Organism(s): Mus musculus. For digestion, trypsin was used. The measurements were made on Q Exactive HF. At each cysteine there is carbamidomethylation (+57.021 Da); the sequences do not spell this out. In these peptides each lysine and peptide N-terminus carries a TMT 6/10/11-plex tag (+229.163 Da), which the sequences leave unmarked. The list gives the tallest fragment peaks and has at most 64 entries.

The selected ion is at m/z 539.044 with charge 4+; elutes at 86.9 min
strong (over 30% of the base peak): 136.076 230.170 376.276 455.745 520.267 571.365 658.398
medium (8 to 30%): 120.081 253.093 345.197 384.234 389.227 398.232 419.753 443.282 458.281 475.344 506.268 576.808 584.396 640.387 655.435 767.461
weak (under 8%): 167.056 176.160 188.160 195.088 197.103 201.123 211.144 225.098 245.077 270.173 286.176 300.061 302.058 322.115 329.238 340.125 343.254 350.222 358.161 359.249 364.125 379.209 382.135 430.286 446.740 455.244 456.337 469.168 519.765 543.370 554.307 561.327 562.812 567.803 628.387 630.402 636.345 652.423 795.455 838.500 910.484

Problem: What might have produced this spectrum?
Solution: DLISHDELFSDIYK - 0.99

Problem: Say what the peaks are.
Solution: imm F 120.081 | imm Y 136.076 | internal-SH-CO 197.103 | internal-IS 201.123 | internal-SH 225.098 | intact tag 230.170 | internal-DE 245.077 | internal-HD 253.093 | y2++ 270.173 | internal-SHD-H2O 322.115 | internal-SHD 340.125 | b1+ 345.197 | internal-DEL 358.161 | y1-NH3+ 359.249 | internal-HDE-H2O 364.125 | y1+ 376.276 | internal-HDE 382.135 | b5-H2O++ 389.227 | b5++ 398.232 | a2+ 430.286 | b6-H2O++ 446.740 | b6++ 455.745 | b2+ 458.281 | internal-SHDE 469.168 | b7++ 520.267 | a3+ 543.370 | b8-H2O++ 567.803 | b3+ 571.365 | b8++ 576.808 | a4+ 630.402 | b4-H2O+ 640.387 | y3+ 652.423 | b4+ 658.398 | a5+ 767.461 | b5+ 795.455 | b6+ 910.484

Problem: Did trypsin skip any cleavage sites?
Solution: No, none.

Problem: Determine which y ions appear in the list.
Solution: y1, y2 and y3.

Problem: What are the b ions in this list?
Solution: b1, b2, b3, b4, b5, b6, b7 and b8.

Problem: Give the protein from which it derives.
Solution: Translationally-controlled tumor protein (Tpt1, P63028), residues 6 to 19.